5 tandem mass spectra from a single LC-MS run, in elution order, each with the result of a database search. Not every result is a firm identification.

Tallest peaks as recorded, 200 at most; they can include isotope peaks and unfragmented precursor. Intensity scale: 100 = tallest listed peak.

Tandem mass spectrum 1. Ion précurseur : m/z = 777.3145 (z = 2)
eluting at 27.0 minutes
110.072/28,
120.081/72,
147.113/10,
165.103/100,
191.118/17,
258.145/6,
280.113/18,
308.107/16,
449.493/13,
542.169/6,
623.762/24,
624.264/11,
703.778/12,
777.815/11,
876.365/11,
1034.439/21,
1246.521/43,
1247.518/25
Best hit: FC[Carbamidomethyl]PDGTPSPC[Carbamidomethyl]HEK with a sodium ion in place of a proton (+21.982 Da) (unlocalised)
ID confidence: 0.40
Explained peaks:
120.08: F immonium
1246.52: y11+
110.07: H immonium
1247.52: y11+ 13C
623.76: y11++
1034.44: y9+
280.11: a2+
308.11: b2+
703.78: y12++
876.37: y7+
624.26: y11++ 13C
147.11: y1+

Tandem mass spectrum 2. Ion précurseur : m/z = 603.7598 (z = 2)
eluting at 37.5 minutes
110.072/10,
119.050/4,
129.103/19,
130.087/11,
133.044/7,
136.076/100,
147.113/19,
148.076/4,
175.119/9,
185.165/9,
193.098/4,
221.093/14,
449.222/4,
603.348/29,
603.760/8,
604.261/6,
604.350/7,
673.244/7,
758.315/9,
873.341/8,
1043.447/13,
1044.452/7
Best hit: YGLDSDLNC[Carbamidomethyl]K with a sodium ion in place of a proton (+21.982 Da); the site is not settled
ID confidence: 0.90
Explained peaks:
136.08: Y immonium
129.10: y1-H2O+
147.11: y1+
221.09: b2+
1043.45: y9+
130.09: y1-NH3+
758.32: y6+
873.34: y7+
603.76: precursor++
1044.45: y9+ 13C
133.04: C(cam) immonium
673.24: b6+
604.26: precursor++ 13C
193.10: a2+

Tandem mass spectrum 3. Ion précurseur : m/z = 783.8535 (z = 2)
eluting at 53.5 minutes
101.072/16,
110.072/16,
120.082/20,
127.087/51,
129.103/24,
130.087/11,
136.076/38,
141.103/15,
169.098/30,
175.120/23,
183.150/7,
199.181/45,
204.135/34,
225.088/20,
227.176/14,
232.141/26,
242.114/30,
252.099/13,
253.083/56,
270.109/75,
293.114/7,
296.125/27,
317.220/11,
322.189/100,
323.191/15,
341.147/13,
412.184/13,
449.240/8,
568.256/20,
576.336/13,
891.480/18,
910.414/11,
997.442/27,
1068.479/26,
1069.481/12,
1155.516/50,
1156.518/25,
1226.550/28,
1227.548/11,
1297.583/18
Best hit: [Carbamidomethyl]-DPAASASNLDMDFR
ID confidence: 0.35
Other possibilities: D[Carbamidomethyl]PAASASNLDMDFR 0.25
Localization is not certain.
Explained peaks for the first candidate:
322.19: y2+
270.11: b2+
1155.52: y10+
169.10: PA internal
242.11: a2+
1226.55: y11+
997.44: y8+
1068.48: y9+
1156.52: y10+ 13C
175.12: y1+
120.08: F immonium
568.26: y4+
1297.58: y12+
323.19: y2+ 13C
141.10: PA-CO internal
252.10: b2-H2O+
341.15: b3+
412.18: b4+
1069.48: y9+ 13C
910.41: y7+
1227.55: y11+ 13C

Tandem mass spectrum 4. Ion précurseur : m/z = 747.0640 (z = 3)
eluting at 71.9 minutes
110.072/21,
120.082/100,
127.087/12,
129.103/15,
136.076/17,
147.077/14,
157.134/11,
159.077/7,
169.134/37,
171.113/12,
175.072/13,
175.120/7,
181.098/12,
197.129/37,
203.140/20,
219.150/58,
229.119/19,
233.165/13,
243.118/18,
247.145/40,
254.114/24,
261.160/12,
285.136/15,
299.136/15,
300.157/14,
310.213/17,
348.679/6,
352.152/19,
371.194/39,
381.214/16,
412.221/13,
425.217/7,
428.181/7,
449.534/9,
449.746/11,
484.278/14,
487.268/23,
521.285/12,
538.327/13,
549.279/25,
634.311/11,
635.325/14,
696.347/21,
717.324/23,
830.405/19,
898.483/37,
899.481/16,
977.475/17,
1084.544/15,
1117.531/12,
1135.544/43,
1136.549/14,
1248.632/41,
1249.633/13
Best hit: SSPVIIDASTAIDAPSNLHFLA
ID confidence: 0.90
Modifications: none
Explained peaks:
120.08: F immonium
371.19: b4+
898.48: y8+
549.28: PSNLH internal
254.11: b3-H2O+
487.27: y4+
696.35: PSNLHF internal
110.07: H immonium
203.14: y2+
310.21: PVI internal
899.48: y8+ 13C
299.14: PSN internal
1084.54: y10+
147.08: a2+
300.16: IDA internal
484.28: b5+
538.33: PVIID internal
175.07: b2+
412.22: PSNL internal
449.75: y8++

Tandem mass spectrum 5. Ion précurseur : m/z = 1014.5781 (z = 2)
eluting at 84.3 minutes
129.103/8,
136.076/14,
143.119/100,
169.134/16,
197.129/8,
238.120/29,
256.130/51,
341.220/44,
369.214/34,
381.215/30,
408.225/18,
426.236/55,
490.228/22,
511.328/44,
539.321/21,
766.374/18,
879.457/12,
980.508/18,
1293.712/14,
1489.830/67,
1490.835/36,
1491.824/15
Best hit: [Carbamidomethyl]-LPTGLPVSLLTLYLDNNK
ID confidence: 0.40
Explained peaks:
143.12: a1+
1489.83: y13+
426.24: b4+
256.13: PTG internal
511.33: a5+
341.22: a3+
1490.84: y13+ 13C
369.21: b3+
238.12: PTG-H2O internal
490.23: y4+
539.32: b5+
980.51: y8+
408.23: b4-H2O+
766.37: y6+
169.13: PV-CO internal
1293.71: y11+
136.08: Y immonium
879.46: y7+
197.13: PV internal
129.10: y1-H2O+

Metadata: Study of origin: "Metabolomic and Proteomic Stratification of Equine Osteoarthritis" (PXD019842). The sample derives from Equus caballus. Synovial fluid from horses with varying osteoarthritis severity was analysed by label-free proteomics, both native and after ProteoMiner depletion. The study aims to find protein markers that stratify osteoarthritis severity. The proteins underwent trypsin digestion. Analysis was carried out on Q Exactive.